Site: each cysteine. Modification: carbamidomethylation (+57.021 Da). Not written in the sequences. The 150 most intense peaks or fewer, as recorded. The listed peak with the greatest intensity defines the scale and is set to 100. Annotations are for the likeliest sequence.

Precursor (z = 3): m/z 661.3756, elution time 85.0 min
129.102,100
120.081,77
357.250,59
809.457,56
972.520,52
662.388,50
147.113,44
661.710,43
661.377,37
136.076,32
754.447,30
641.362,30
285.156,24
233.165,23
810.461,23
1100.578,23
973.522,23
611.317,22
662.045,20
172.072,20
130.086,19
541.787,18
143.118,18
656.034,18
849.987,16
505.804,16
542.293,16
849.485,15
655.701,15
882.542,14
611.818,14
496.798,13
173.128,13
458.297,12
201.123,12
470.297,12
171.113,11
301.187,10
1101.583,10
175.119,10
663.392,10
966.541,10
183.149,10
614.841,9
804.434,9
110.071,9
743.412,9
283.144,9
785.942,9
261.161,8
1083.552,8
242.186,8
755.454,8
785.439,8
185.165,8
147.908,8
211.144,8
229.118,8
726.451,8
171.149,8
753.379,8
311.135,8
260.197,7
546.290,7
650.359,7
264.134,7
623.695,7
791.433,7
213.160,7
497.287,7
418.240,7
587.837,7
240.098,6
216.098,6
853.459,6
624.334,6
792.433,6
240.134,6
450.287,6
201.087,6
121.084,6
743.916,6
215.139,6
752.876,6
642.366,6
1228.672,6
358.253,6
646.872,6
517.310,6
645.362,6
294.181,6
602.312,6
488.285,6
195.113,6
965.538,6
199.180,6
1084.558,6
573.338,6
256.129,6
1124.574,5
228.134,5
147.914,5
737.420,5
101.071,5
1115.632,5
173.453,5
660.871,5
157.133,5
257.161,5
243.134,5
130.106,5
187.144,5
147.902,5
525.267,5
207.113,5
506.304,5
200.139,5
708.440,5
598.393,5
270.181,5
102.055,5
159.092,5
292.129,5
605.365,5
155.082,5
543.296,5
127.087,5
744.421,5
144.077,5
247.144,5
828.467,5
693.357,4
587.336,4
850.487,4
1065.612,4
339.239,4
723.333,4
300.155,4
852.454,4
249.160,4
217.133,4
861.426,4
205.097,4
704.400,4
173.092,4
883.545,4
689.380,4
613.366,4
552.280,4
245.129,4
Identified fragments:
147.11  y(1) +K
260.20  y(2) +L
357.25  y(3) +P
458.30  y(4) +T
605.37  y(5) +F
809.46  y(7) +FG
972.52  y(8) +Y
1100.58  y(9) +Q
1228.67  y(10) +K
614.84  y(10)²⁺
785.44  y(13)²⁺ +EVL
849.49  y(14)²⁺ +K
172.07  b(2) +NG
285.16  b(3) +L
641.36  b(6) +KEV
754.45  b(7) +L
882.54  b(8) +K
505.80  b(9)²⁺ +Q
587.34  b(10)²⁺ +Y
689.38  b(12)²⁺ +FG
129.10  y(1)-H2O
130.09  y(1)-NH3
242.19  y(2)-H2O
339.24  y(3)-H2O
294.18  y(5)-H2O²⁺
645.36  y(6)-NH3
1083.55  y(9)-NH3
541.79  y(9)-H2O²⁺
525.27  b(5)-NH3
624.33  b(6)-NH3
737.42  b(7)-NH3
496.80  b(9)-H2O²⁺
497.29  b(9)-NH3²⁺
804.43  b(14)-H2O²⁺
853.46  b(15)-NH3²⁺
144.08  a(2)
257.16  a(3)
613.37  a(6)
726.45  a(7)
655.70  precursor-NH3³⁺
661.38  precursor³⁺
143.12  internal GL-CO
171.11  internal GL
183.15  internal PL-CO
185.17  internal VL-CO
201.12  internal EV-CO
205.10  internal FG
211.14  internal PL
213.16  internal VL
229.12  internal EV
264.13  internal QY-CO
292.13  internal QY
470.30  internal LKEV
101.07  imm Q
102.06  imm E
120.08  imm F
136.08  imm Y
121.08  imm F isotope
130.11  y(1)-H2O isotope
358.25  y(3) isotope
506.30  b(9)²⁺ isotope
542.29  y(9)-H2O²⁺ isotope
642.37  b(6) isotope
656.03  precursor-NH3³⁺ isotope
661.71  precursor³⁺ isotope
662.05  precursor³⁺ 2nd isotope
755.45  b(7) isotope
785.94  y(13)²⁺ isotope
810.46  y(7) isotope
849.99  y(14)²⁺ isotope
850.49  y(14)²⁺ 2nd isotope
883.55  b(8) isotope
973.52  y(8) isotope
1084.56  y(9)-NH3 isotope
1101.58  y(9) isotope
Hits:
  NGLKEVLKQYFGFTPLK | 99%
Elemental formula: C95H148N22O24 | Theoretical neutral mass: 1981.1037 Da | Mass error: +0.6 ppm | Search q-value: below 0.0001 | Protein match: Large ribosomal subunit protein uL23 (rplW, A0AA86AQI2) | Position in protein: 36-52 | Neutral mass: 1981.105 Da | Order not fixed by the main ion series: N1-G2, E5-V6, F11-G12

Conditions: Species in the dataset: Sulfurospirillum multivorans and Sulfurospirillum cavolei NBRC 109482. enzyme=trypsin. Instrument and fragmentation method: Orbitrap Fusion, HCD.